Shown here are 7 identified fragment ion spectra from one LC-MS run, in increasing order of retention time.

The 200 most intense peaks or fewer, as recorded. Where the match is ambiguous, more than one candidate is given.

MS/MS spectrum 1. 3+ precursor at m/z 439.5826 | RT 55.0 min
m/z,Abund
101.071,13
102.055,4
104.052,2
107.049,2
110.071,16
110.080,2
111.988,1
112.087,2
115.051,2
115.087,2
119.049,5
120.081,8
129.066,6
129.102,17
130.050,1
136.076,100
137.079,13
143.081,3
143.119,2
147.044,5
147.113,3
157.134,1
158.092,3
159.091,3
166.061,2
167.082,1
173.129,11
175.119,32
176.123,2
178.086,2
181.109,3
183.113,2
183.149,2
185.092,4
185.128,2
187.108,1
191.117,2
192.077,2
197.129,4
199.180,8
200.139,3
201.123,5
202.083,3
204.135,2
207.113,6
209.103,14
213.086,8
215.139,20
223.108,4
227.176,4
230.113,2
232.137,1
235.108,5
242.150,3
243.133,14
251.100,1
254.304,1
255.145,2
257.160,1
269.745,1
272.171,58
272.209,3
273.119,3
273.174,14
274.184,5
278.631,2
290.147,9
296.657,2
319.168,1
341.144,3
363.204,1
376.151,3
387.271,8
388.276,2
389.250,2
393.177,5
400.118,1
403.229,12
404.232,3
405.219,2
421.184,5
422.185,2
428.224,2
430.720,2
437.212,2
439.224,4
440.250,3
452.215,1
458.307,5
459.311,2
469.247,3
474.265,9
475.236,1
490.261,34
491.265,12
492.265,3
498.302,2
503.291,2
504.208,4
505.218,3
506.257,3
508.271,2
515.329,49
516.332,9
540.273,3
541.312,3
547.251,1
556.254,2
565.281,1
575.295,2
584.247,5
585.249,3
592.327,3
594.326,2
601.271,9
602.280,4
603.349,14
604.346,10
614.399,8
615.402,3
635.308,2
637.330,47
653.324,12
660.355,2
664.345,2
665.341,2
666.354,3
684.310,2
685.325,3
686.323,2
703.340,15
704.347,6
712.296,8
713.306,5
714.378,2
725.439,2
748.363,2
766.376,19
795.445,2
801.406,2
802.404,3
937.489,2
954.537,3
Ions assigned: 175.12 y1 +R | 274.18 y2 +V | 387.27 y3 +L | 458.31 y4 +A | 515.33 y5 +G | 614.40 y6 +V | 954.54 y9 +PDQ | 235.11 b2 +YA | 363.20 b3 +K | 703.34 b6 +PDQ | 802.40 b7 +V | 158.09 y1-NH3 | 257.16 y2-NH3 | 498.30 y5-NH3 | 685.33 b6-H2O | 207.11 a2 | 242.15 int(GAL) | 341.14 int(PDQ) | 101.07 immonium Q | 112.09 immonium R-NH3 | 136.08 immonium Y | 137.08 immonium Y iso1 | 176.12 y1 iso1 | 388.28 y3 iso1 | 459.31 y4 iso1 | 516.33 y5 iso1 | 615.40 y6 iso1 | 686.32 b6-H2O iso1 | 704.35 b6 iso1
Putative peptide: YAKPDQVGALVR - very strong
Molecular formula: C59H97N17O17
Order not shown by the fragments: Y1-A2, P4-Q6

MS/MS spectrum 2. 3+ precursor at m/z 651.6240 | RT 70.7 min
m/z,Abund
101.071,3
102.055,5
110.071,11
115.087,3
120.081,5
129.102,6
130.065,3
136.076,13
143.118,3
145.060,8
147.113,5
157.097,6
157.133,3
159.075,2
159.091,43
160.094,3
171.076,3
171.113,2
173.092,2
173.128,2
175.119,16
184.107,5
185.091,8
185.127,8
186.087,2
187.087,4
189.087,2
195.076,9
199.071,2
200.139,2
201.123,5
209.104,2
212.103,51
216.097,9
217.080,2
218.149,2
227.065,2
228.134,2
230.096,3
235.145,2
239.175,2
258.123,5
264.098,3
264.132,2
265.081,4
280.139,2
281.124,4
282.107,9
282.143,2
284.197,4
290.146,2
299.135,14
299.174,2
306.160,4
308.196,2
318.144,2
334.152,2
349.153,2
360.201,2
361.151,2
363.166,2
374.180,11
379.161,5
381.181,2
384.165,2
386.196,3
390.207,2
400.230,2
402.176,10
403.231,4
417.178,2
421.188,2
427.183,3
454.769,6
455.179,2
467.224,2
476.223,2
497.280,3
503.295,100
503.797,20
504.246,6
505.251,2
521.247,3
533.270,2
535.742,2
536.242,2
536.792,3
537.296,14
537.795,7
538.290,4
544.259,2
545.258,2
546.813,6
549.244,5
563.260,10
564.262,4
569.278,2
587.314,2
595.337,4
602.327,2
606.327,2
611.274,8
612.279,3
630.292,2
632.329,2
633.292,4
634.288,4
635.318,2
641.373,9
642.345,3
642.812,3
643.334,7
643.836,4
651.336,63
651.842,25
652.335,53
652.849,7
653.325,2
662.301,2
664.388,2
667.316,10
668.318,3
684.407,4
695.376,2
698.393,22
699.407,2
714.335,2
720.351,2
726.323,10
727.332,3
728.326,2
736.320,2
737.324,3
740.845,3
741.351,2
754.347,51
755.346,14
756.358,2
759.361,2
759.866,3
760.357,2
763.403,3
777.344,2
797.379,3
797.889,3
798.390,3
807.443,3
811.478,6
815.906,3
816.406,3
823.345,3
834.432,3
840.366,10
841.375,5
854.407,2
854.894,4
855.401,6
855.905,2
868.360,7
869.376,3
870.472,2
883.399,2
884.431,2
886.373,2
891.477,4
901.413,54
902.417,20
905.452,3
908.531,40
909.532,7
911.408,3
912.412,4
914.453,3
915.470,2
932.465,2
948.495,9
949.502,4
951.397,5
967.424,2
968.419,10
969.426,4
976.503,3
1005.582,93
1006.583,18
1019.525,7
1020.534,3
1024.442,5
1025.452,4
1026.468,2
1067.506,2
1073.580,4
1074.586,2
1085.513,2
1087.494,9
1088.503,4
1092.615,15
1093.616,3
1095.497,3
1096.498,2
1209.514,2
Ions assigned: 175.12 y1 +R | 290.15 y2 +D | 403.23 y3 +L | 563.26 y4 +C(cam) | 726.32 y5 +Y | 840.37 y6 +N | 911.41 y7 +A | 968.42 y8 +G | 1067.51 y9 +V | 740.85 y12^2 +RPC(cam) | 797.38 y13^2 +I | 854.89 y14^2 +D | 912.41 y15^2 +D | 886.37 b7 | 386.20 y3-NH3 | 823.35 y6-NH3 | 951.40 y8-NH3 | 227.07 b2-H2O | 455.18 b4-H2O | 611.27 b5-H2O | 868.36 b7-H2O | 967.42 b8-H2O | 1024.44 b9-H2O | 1095.50 b10-H2O | 1209.51 b11-H2O | 102.06 a1 | 217.08 a2 | 136.08 immonium Y | 564.26 y4 iso1 | 612.28 b5-H2O iso1 | 727.33 y5 iso1 | 741.35 y12^2 iso1 | 841.38 y6 iso1 | 855.40 y14^2 iso1 | 855.91 y14^2 iso2 | 969.43 y8 iso1 | 1025.45 b9-H2O iso1 | 1096.50 b10-H2O iso1
Putative peptide: EDDIRPC(cam)VGANYC(cam)LDR - strong
Molecular formula: C79H125N25O29S2
Order not shown by the fragments: R5-C7
Probably mixed in: SGAWFSYNSQR, charge 2, m/z 651.80; its peaks: 145.06 b2 | 216.10 b3 | 390.21 y3 | 402.18 b4 | 549.24 b5 | 667.32 y5 | 754.35 y6 | 901.41 y7 | 1087.49 y8

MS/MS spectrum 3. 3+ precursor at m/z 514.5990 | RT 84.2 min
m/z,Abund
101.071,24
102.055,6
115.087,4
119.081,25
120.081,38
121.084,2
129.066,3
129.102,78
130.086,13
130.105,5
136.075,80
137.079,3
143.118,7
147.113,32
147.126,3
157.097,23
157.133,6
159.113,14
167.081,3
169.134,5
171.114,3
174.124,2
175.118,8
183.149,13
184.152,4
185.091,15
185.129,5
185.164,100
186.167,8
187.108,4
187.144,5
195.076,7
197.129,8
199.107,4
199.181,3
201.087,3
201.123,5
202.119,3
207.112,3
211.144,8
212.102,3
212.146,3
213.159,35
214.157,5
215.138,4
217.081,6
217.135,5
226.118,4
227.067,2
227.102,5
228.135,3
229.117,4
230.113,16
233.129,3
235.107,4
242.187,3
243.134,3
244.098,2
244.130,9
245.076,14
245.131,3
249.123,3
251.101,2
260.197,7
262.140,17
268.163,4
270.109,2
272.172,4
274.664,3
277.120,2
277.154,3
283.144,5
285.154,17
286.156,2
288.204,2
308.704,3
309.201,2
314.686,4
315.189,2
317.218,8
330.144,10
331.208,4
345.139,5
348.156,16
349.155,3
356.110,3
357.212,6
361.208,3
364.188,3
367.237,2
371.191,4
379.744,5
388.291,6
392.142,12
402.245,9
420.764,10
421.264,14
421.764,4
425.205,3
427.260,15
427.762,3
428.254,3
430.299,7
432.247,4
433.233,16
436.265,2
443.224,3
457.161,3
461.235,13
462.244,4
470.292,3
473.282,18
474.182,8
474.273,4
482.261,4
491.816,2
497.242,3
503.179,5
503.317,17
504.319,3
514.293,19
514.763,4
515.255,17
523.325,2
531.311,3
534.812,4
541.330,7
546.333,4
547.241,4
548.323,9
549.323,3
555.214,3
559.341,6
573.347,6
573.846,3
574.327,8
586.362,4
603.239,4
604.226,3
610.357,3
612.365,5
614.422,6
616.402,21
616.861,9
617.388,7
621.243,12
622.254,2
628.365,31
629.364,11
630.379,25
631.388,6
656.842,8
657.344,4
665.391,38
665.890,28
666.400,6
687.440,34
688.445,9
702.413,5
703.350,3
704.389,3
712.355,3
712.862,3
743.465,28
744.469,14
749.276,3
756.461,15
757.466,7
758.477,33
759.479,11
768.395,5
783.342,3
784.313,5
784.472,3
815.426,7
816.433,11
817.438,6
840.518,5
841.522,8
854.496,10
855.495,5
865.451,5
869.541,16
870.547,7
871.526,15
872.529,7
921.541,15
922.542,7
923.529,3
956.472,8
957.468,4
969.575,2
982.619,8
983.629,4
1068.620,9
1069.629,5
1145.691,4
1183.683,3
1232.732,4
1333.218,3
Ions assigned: 147.11 y1 +K | 260.20 y2 +I | 388.29 y3 +K | 503.32 y4 +D | 616.40 y5 +L | 308.70 y5^2 | 687.44 y6 +A | 758.48 y7 +A | 379.74 y7^2 | 921.54 y8 +Y | 534.81 y9^2 +F | 656.84 y11^2 +DE | 230.11 b2 +TQ | 345.14 b3 +D | 474.18 b4 +E | 784.31 b6 +FY | 129.10 y1-H2O | 130.09 y1-NH3 | 242.19 y2-H2O | 712.36 y12-NH3^2 | 212.10 b2-H2O | 457.16 b4-NH3 | 603.24 b5-H2O | 604.23 b5-NH3 | 202.12 a2 | 357.21 int(LDK) | 371.19 int(AALD) | 392.14 int(DEF) | 101.07 immonium Q | 102.06 immonium E | 120.08 immonium F | 136.08 immonium Y | 121.08 immonium F iso1 | 130.11 y1-H2O iso1 | 137.08 immonium Y iso1 | 504.32 y4 iso1 | 657.34 y11^2 iso1 | 688.45 y6 iso1 | 712.86 y12-NH3^2 iso1 | 759.48 y7 iso1 | 922.54 y8 iso1
Putative peptide: TQDEFYAALDKIK - very strong
Molecular formula: C70H108N16O23
Order not shown by the fragments: T1-Q2
Probably mixed in: IVPSYLLKPVAVDK, charge 3, m/z 514.65; its peaks: 213.16 b2 | 262.14 y2 | 361.21 y3 | 432.25 y4 | 531.31 y5 | 628.37 y6 | 756.46 y7 | 869.54 y8 | 1145.69 y10 | 1232.73 y11

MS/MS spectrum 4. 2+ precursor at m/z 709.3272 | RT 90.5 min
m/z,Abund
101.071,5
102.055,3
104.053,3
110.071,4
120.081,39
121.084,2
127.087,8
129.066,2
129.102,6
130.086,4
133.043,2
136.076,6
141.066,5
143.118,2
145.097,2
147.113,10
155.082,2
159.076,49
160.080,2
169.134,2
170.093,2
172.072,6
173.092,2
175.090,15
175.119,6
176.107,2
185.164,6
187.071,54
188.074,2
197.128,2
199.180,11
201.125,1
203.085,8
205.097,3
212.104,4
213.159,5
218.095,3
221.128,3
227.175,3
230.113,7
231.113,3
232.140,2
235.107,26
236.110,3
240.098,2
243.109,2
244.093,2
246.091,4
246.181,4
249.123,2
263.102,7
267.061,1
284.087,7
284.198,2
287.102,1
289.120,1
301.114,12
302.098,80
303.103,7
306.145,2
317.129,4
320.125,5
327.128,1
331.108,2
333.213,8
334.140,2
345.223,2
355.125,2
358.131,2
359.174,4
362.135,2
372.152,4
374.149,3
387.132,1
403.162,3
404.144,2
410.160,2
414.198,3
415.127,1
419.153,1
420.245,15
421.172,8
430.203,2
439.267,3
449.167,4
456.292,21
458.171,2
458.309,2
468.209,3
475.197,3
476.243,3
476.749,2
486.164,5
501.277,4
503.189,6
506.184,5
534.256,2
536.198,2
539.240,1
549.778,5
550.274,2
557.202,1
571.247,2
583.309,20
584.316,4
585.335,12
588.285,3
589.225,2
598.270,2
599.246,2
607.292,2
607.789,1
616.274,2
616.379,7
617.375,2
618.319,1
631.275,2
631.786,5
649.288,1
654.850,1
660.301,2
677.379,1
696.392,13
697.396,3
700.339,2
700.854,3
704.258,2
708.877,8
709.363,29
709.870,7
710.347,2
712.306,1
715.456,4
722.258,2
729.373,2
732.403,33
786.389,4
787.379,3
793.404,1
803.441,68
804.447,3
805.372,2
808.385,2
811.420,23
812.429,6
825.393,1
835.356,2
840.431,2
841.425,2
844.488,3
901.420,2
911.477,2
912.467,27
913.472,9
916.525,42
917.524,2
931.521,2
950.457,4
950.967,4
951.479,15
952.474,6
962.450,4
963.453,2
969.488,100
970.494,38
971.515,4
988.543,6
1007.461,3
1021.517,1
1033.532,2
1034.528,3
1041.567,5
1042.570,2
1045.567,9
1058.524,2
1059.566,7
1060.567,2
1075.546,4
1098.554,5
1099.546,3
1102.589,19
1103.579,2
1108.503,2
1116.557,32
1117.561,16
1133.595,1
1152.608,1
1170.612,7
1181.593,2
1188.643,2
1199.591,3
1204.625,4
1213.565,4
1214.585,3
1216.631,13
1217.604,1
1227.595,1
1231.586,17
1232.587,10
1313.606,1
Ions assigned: 147.11 y1 +K | 246.18 y2 +V | 333.21 y3 +S | 420.25 y4 +S | 583.31 y5 +Y | 696.39 y6 +I | 811.42 y7 +D | 912.47 y8 +T | 969.49 y9 +G | 1116.56 y10 +F | 1231.59 y11 +D | 187.07 b2 +DA | 302.10 b3 +D | 449.17 b4 +F | 506.18 b5 +G | 722.26 b7 +TD | 129.10 y1-H2O | 130.09 y1-NH3 | 793.40 y7-H2O | 951.48 y9-H2O | 476.24 y9-H2O^2 | 1098.55 y10-H2O | 549.78 y10-H2O^2 | 1213.57 y11-H2O | 607.29 y11-H2O^2 | 284.09 b3-H2O | 589.23 b6-H2O | 704.26 b7-H2O | 159.08 a2 | 421.17 a4 | 205.10 int(FG) | 235.11 int(DF-CO) | 263.10 int(DF) | 306.15 int(FGT) | 320.13 int(DFG) | 334.14 int(ADF) | 120.08 immonium F | 136.08 immonium Y | 121.08 immonium F iso1 | 160.08 a2 iso1 | 188.07 b2 iso1 | 236.11 int(DF-CO) iso1 | 303.10 b3 iso1 | 476.75 y9-H2O^2 iso1 | 550.27 y10-H2O^2 iso1 | 584.32 y5 iso1 | 607.79 y11-H2O^2 iso1 | 697.40 y6 iso1 | 812.43 y7 iso1 | 913.47 y8 iso1 | 952.47 y9-H2O iso1 | 970.49 y9 iso1 | 1117.56 y10 iso1 | 1232.59 y11 iso1
Putative peptide: DADFGTDIYSSVK - very strong
Molecular formula: C62H92N14O24
Order not shown by the fragments: D1-A2

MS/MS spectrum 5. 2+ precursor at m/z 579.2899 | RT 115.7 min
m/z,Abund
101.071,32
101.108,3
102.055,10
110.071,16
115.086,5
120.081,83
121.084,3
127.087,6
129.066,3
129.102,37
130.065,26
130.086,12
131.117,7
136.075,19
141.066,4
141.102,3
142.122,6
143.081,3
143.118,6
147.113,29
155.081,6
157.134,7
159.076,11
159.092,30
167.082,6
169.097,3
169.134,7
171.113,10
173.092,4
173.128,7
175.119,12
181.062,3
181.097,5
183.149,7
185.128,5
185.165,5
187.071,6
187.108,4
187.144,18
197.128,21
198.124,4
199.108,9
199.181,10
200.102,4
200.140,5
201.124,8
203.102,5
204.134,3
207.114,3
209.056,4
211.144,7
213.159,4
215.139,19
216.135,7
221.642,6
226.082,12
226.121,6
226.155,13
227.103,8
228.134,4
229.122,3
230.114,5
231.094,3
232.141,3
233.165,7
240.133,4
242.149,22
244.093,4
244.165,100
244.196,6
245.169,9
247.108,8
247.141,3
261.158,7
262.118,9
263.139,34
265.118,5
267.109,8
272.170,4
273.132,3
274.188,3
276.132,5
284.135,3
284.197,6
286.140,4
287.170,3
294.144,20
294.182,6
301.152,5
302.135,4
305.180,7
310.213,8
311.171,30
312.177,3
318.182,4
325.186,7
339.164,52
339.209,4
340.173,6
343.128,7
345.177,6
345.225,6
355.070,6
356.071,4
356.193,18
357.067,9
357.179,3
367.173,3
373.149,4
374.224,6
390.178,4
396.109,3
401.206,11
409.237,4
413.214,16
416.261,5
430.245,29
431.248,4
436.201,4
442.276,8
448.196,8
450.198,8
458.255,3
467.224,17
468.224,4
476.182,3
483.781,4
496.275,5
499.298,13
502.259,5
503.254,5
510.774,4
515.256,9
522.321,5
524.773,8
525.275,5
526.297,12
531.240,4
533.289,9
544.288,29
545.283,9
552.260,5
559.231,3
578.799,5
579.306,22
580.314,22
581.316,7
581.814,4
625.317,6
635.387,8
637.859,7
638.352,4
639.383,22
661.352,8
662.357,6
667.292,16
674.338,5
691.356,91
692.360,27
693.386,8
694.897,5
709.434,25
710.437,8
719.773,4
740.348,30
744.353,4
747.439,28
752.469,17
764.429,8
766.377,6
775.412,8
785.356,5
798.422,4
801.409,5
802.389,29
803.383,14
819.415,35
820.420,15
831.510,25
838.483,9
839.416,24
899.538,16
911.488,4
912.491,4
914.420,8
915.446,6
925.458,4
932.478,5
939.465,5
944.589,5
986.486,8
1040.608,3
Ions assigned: 147.11 y1 +K | 244.17 y2 +P | 430.25 y3 +W | 544.29 y4 +N | 691.36 y5 +F | 819.42 y6 +Q | 226.08 b2 +(pyro)-QN | 339.16 b3 +L | 467.22 b4 +Q | 914.42 b7 +FNW | 129.10 y1-H2O | 130.09 y1-NH3 | 226.16 y2-H2O | 413.21 y3-NH3 | 802.39 y6-NH3 | 515.26 y8-NH3^2 | 209.06 b2-NH3 | 450.20 b4-NH3 | 311.17 a3 | 356.19 int(NLQ) | 390.18 int(QFN) | 448.20 int(FNW) | 101.07 immonium Q | 101.11 immonium K | 120.08 immonium F | 159.09 immonium W | 121.08 immonium F iso1 | 245.17 y2 iso1 | 312.18 a3 iso1 | 431.25 y3 iso1 | 468.22 b4 iso1 | 692.36 y5 iso1 | 820.42 y6 iso1
Putative peptide: (pyro)-QNLQFNWPK - very strong
Molecular formula: C55H76N14O14
Order not shown by the fragments: Q1-N2

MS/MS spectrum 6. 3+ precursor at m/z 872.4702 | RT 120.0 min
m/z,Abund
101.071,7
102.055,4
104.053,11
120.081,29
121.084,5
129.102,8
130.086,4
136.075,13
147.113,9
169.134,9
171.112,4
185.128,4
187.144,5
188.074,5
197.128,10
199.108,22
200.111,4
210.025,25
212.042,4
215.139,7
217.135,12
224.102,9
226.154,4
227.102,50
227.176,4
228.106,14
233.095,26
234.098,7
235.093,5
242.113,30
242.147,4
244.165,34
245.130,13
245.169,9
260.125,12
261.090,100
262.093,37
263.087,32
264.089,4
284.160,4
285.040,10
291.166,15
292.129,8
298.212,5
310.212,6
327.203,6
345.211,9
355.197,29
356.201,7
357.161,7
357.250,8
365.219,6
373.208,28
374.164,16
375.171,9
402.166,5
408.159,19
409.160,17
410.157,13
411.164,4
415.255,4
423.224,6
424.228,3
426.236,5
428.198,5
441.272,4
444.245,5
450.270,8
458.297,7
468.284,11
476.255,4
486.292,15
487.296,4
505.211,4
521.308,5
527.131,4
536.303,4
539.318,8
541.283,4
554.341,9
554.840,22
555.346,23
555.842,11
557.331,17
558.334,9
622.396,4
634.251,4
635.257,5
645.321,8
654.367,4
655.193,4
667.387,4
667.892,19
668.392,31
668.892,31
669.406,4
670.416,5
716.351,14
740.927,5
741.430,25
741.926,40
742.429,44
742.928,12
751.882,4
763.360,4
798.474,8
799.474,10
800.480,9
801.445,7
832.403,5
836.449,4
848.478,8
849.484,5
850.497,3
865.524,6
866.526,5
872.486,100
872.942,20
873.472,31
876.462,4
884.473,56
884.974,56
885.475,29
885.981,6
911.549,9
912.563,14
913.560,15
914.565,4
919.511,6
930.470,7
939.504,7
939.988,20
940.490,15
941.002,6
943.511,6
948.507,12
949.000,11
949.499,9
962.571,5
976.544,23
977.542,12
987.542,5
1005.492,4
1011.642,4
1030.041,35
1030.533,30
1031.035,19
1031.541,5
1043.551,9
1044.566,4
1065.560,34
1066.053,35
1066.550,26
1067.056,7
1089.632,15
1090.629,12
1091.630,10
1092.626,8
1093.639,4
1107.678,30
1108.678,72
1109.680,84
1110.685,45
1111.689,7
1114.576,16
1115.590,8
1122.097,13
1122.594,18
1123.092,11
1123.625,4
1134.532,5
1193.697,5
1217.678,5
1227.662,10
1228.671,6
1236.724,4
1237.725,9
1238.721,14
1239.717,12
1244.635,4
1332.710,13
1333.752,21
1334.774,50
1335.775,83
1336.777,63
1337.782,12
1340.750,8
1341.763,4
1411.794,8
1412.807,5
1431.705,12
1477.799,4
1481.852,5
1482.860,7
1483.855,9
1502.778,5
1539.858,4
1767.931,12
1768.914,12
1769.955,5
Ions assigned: 147.11 y1 +K | 291.17 y3 +GS | 645.32 y7 | 930.47 y9 +ER | 1043.55 y10 +L | 1114.58 y11 +A | 1227.66 y12 +L | 1340.75 y13 +L | 1411.79 y14 +A | 1539.86 y15 +Q | 1767.93 y17 +PM | 884.47 y17^2 | 948.51 y18^2 +Q | 1030.04 y19^2 +Y | 1065.56 y20^2 +A | 1122.10 y21^2 +L | 260.13 b3 +AST | 373.21 b4 +L | 486.29 b5 +L | 557.33 b6 +A | 129.10 y1-H2O | 130.09 y1-NH3 | 939.50 y18-H2O^2 | 939.99 y18-NH3^2 | 242.11 b3-H2O | 355.20 b4-H2O | 468.28 b5-H2O | 539.32 b6-H2O | 345.21 a4 | 458.30 a5 | 298.21 int(LLA) | 357.16 int(QPM) | 415.26 int(STLL) | 428.20 int(PMQA) | 541.28 int(PMQAL) | 654.37 int(PMQALL) | 101.07 immonium Q | 102.06 immonium E | 104.05 immonium M | 136.08 immonium Y | 356.20 b4-H2O iso1 | 487.30 b5 iso1 | 558.33 b6 iso1 | 884.97 y17^2 iso1 | 885.48 y17^2 iso2 | 885.98 y17^2 iso3 | 940.49 y18-NH3^2 iso1 | 1066.05 y20^2 iso1 | 1066.55 y20^2 iso2 | 1067.06 y20^2 iso3 | 1122.59 y21^2 iso1 | 1123.09 y21^2 iso2 | 1228.67 y12 iso1 | 1341.76 y13 iso1 | 1412.81 y14 iso1
Putative peptide: ASTLLAYQPMQALLALERPAADGSK - very strong
Molecular formula: C115H191N31O36S
Order not shown by the fragments: A1-T3, P9-M10, E17-R18, P19-D22, G23-S24

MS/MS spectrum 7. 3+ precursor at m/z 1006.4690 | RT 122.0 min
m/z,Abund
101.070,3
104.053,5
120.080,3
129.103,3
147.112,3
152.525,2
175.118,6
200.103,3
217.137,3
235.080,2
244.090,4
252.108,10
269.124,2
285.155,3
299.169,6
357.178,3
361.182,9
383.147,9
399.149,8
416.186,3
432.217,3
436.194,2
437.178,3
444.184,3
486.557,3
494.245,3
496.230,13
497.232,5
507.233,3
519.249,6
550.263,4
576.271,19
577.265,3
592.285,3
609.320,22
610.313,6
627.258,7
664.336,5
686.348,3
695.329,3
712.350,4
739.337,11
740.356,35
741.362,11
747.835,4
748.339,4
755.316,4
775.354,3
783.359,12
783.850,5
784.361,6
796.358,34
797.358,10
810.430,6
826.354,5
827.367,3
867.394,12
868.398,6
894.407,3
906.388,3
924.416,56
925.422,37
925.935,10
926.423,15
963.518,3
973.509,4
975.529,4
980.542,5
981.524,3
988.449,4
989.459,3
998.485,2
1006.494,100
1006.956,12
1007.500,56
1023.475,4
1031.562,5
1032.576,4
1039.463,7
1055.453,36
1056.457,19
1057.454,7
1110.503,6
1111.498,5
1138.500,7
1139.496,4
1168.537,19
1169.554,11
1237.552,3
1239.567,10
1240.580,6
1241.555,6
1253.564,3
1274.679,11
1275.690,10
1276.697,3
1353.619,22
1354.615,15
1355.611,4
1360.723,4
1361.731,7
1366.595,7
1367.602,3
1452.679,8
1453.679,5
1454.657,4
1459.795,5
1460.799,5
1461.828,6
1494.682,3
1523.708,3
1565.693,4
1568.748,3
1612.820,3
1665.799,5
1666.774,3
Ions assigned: 175.12 y1 +R | 361.18 y3 +GE | 432.22 y4 +A | 519.25 y5 +S | 576.27 y6 +G | 739.34 y7 +Y | 796.36 y8 +G | 867.39 y9 +A | 924.42 y10 +G | 1055.45 y11 +M | 1168.54 y12 +L | 1239.57 y13 +A | 1353.62 y14 +N | 1452.68 y15 +V | 1523.71 y16 +A | 252.11 b2 +NH | 383.15 b3 +M | 496.23 b4 +I | 609.32 b5 +I | 740.36 b6 +M | 1023.48 b9 +PDA | 1138.50 b10 +D | 1366.60 b12 +LD | 1494.68 b13 +Q | 747.84 b13^2 | 1565.69 b14 +A | 783.36 b14^2 | 906.39 y10-H2O | 235.08 b2-NH3 | 592.29 b5-NH3 | 1241.56 b24-NH3^2 | 1110.50 a10 | 200.10 int(QA) | 244.09 int(DQ) | 285.16 int(AVN) | 299.17 int(QAV) | 357.18 int(LDQ) | 399.15 int(PDAD) | 627.26 int(PDADLD) | 101.07 immonium Q | 104.05 immonium M | 497.23 b4 iso1 | 741.36 b6 iso1 | 748.34 b13^2 iso1 | 797.36 y8 iso1 | 868.40 y9 iso1 | 925.42 y10 iso1 | 926.42 y10 iso2 | 1056.46 y11 iso1 | 1057.45 y11 iso2 | 1111.50 a10 iso1 | 1139.50 b10 iso1 | 1240.58 y13 iso1 | 1354.62 y14 iso1 | 1355.61 y14 iso2 | 1367.60 b12 iso1 | 1453.68 y15 iso1
Putative peptide: NHMIIMPDADLDQAVNALMGAGYGSAGER - very strong
Molecular formula: C126H201N37O43S3
Order not shown by the fragments: N1-H2, P7-A9, L11-D12, G27-E28

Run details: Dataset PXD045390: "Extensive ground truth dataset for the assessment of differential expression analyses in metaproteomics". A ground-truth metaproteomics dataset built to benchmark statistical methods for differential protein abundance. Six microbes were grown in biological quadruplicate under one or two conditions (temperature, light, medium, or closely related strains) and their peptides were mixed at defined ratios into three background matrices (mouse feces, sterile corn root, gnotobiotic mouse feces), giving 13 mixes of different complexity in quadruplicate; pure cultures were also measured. Digested with trypsin. Instrument: Orbitrap Exploris 480 (fragmentation by HCD).